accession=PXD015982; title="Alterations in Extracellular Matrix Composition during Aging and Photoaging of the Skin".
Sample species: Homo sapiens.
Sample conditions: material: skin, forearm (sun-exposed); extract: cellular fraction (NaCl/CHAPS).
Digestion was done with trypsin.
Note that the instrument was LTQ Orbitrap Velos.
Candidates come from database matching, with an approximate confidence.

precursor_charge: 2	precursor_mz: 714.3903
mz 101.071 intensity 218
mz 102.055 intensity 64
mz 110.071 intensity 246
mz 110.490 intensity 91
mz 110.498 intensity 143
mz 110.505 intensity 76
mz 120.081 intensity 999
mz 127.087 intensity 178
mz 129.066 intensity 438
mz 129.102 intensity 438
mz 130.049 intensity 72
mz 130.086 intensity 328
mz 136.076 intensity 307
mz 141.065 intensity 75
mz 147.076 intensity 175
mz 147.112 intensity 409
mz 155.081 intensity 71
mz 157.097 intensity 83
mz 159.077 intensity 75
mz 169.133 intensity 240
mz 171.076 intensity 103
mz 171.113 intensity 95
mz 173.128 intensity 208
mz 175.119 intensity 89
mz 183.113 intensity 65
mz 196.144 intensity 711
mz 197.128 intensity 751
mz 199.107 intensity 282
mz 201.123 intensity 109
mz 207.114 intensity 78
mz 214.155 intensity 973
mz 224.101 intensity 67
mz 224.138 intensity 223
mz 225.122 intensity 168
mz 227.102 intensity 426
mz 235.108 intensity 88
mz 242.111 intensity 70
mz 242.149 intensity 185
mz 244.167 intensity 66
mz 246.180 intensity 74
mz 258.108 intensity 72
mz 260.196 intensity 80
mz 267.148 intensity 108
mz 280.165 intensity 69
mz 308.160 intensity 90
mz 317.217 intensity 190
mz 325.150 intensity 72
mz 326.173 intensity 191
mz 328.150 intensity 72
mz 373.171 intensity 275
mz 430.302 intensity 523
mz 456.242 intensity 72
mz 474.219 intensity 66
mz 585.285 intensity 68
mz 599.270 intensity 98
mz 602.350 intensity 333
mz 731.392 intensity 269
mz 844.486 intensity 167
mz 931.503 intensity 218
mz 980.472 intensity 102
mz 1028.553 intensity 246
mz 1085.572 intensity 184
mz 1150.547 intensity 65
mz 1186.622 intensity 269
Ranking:
- QITGPSLEGDLGLK (99%)
Mods: none | Molecular formula: C62H106N16O22 | Monoisotopic mass: 1426.7668 Da | Mass error: -0.5 ppm | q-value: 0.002 | Taxon: Homo sapiens | Observed mass: 1426.766 Da | Stretches of unproven order: Q1-I2, G9-D10
Peak assignments: 147.112 [y1], 260.196 [y2], 317.217 [y3], 430.302 [y4], 602.350 [y6], 731.392 [y7], 844.486 [y8], 931.503 [y9], 1028.553 [y10], 1085.572 [y11], 1186.622 [y12], 242.149 [b2], 129.102 [y1-H2O], 130.086 [y1-NH3], 224.138 [b2-H2O], 225.122 [b2-NH3], 326.173 [b3-NH3], 980.472 [b10-H2O], 101.071 [a1], 214.155 [a2], 224.101 [int. GPS-H2O], 242.111 [int. GPS], 599.270 [int. PSLEGD], 102.055 [imm. E]